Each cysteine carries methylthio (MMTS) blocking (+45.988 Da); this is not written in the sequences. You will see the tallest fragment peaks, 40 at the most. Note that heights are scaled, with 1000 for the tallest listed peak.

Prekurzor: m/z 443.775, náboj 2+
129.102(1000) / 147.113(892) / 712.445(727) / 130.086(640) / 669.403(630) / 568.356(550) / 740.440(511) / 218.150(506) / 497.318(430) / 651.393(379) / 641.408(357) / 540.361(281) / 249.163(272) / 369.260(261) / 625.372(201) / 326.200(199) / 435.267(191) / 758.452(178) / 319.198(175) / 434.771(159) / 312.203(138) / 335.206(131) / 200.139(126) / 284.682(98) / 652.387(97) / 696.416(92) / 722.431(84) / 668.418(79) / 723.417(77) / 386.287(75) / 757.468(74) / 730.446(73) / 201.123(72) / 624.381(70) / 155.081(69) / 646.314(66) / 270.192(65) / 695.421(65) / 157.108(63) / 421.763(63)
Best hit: RIVQATAK (prob. 0.99)
Share of listed intensity explained: 87%; Bond coverage: 7 of 7; Organism: Marchantia polymorpha; Stretches of unproven order: none
Fragment matches: y1 = 147.113, y2 = 218.150, y3 = 319.198, y7 = 730.446, b2 = 270.192, b3 = 369.260, b4 = 497.318, b4++ = 249.163, b5 = 568.356, b5++ = 284.682, b6 = 669.403, b6++ = 335.206, b7 = 740.440, y1-H2O = 129.102, y1-NH3 = 130.086, y2-H2O = 200.139, y2-NH3 = 201.123, b6-H2O = 651.393, b6-H2O++ = 326.200, b7-H2O = 722.431, b7-NH3 = 723.417, a5 = 540.361, a6 = 641.408, a7 = 712.445, precursor-H2O++ = 434.771, precursor-NH3++ = 435.267

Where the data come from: Sample from Marchantia polymorpha. Proteolysis was carried out with trypsin. MS/MS on Orbitrap Exploris 480, fragmentation by HCD.